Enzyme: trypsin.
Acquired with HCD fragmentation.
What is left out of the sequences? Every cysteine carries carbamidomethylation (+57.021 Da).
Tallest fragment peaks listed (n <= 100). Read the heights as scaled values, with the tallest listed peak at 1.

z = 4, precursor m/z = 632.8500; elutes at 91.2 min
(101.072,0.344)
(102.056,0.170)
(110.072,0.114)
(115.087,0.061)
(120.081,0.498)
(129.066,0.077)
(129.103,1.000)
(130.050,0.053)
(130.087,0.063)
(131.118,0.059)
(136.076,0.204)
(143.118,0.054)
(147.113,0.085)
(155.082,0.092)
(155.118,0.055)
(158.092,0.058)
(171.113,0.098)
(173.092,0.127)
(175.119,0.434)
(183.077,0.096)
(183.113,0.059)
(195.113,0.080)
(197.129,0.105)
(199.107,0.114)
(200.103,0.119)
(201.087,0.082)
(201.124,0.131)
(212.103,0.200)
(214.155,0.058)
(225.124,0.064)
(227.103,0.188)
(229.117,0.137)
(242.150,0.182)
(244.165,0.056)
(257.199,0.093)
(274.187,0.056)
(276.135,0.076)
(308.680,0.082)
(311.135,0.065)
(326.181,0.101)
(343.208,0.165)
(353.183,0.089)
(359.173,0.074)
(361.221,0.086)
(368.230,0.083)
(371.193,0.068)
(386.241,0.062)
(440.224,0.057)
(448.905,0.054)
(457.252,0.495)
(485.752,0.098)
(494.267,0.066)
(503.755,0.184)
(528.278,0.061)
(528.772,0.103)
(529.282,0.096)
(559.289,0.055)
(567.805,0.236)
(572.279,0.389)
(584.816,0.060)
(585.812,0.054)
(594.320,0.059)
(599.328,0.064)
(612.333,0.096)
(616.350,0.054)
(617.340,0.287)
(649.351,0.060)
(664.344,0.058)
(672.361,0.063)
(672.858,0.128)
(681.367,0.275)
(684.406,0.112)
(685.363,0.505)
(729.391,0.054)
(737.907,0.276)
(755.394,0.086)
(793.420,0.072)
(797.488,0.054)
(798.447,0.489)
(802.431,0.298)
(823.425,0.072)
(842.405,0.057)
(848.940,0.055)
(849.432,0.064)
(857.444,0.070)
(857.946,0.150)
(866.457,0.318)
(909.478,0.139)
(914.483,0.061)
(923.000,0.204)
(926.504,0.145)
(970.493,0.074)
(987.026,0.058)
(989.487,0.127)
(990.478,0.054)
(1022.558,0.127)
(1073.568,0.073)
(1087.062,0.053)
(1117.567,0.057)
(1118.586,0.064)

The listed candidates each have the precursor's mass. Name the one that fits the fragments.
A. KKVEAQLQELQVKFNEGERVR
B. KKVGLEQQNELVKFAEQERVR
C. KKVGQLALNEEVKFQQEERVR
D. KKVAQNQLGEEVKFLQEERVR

The answer is KKVEAQLQELQVKFNEGERVR, option A. Matched b and y ion counts: 19 for A, 5 for B, 6 for C and 7 for D.

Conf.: 0.90
Fragment annotation: 101.072 immonium Q | 102.056 immonium E | 120.081 immonium F | 129.103 b2^2 | 158.092 y1-17 | 173.092 int EA-28 | 175.119 y1 | 183.077 int EA-18 | 200.103 int AQ | 201.087 int EA | 201.124 int VE-28 | 214.155 int QL-28 | 229.117 int VE | 242.150 int QL | 257.199 b2 | 274.187 y2 | 308.680 y5^2 | 353.183 int LQE-18 | 371.193 int LQE | 503.755 y8^2 | 559.289 y9-17^2 | 567.805 y9^2 | 599.328 y5-17 | 616.350 y5 | 617.340 y10^2 | 672.361 y11-18^2 | 672.858 y11-17^2 | 681.367 y11^2 | 684.406 b6 | 729.391 y12-17^2 | 737.907 y12^2 | 793.420 y13-18^2 | 797.488 b7 | 802.431 y13^2 | 842.405 y7-17 | 857.444 y14-18^2 | 857.946 y14-17^2 | 866.457 y14^2 | 914.483 y15-17^2 | 923.000 y15^2 | 987.026 y16^2 | 989.487 y8-17 | 1022.558 y17^2 | 1087.062 y18^2 | 1117.567 y9-17